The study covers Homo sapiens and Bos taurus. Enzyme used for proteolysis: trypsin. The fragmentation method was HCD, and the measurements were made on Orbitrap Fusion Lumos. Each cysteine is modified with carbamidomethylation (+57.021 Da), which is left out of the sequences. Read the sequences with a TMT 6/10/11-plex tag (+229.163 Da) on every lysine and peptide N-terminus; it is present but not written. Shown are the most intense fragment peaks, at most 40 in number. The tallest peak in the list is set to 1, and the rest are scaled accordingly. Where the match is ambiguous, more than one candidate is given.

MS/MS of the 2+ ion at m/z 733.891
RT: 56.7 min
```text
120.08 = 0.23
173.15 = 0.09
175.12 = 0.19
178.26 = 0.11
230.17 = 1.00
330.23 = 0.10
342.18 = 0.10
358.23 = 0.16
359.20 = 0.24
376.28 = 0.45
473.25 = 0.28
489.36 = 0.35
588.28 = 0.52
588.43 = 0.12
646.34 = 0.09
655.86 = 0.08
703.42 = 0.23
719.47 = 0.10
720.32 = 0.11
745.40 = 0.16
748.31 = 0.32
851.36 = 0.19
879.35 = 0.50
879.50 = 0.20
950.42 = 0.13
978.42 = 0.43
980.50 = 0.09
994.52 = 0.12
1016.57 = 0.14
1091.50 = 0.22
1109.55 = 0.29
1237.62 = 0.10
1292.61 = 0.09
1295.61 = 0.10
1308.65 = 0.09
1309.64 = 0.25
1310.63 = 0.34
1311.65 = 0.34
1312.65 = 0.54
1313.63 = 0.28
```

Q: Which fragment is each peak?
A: cleaved tag at 230.17 | a1 at 330.23 | b1 at 358.23 | y1 at 376.28 | b2 at 473.25 | y2 at 489.36 | b3 at 588.28 | y3 at 588.43 | y4 at 719.47 | a4 at 720.32 | b4 at 748.31 | a5 at 851.36 | b5 at 879.35 | y5 at 879.50 | a6 at 950.42 | b6 at 978.42 | y6 at 994.52 | b7 at 1091.50 | y7 at 1109.55

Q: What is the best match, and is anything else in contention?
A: QDDCMVLK
Posterior probability: 0.99

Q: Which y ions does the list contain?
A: y1, y2, y3, y4, y5, y6 and y7.

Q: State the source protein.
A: Formin-like protein 1 (FMNL1, O95466, Homo sapiens), residues 936 to 943.

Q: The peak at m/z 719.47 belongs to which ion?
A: You are looking at y4 at m/z 719.47, which corresponds to the last 4 residues (MVLK), charge 1+.